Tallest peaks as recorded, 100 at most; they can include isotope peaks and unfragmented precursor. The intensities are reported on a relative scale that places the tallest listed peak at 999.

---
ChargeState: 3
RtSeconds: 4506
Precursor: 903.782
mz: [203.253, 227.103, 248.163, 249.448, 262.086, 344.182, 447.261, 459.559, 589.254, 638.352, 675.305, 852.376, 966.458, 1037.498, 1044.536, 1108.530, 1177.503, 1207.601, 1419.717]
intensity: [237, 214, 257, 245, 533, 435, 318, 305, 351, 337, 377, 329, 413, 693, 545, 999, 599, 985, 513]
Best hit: NM[+15.9949]ITGAAQMDGAILVVAATDGVM[+15.9949]AQTK
Conf.: 90%
Elemental formula: C112H193N31O40S3; Intensity explained: 66%; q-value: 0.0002; Protein: Elongation factor Tu (tuf, B0MHF0); Location: 92-118; Precursor neutral mass: 2708.324 Da; Stretches of unproven order: N1-M2, I3-A7, Q8-A12, I13-V15, T19-M23, A24-Q25, T26-K27
Fragment annotation: 248.163 -> y2; 262.086 -> b2; 447.261 -> y4; 675.305 -> b7; 966.458 -> y9; 1037.498 -> y10; 1044.536 -> y21-H2O++; 1108.530 -> y11; 1177.503 -> b12; 1207.601 -> y12

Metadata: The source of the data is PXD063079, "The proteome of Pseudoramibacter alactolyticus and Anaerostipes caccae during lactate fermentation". The study's record names Anaerostipes caccae and Pseudoramibacter alactolyticus. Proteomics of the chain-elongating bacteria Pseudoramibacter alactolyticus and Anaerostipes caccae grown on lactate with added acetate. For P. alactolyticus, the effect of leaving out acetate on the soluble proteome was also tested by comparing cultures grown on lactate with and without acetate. Recorded for this sample: material: cells; time: mid-exponential phase. Cleavage enzyme: trypsin. The instrument in this experiment was Q Exactive; ions were fragmented by HCD.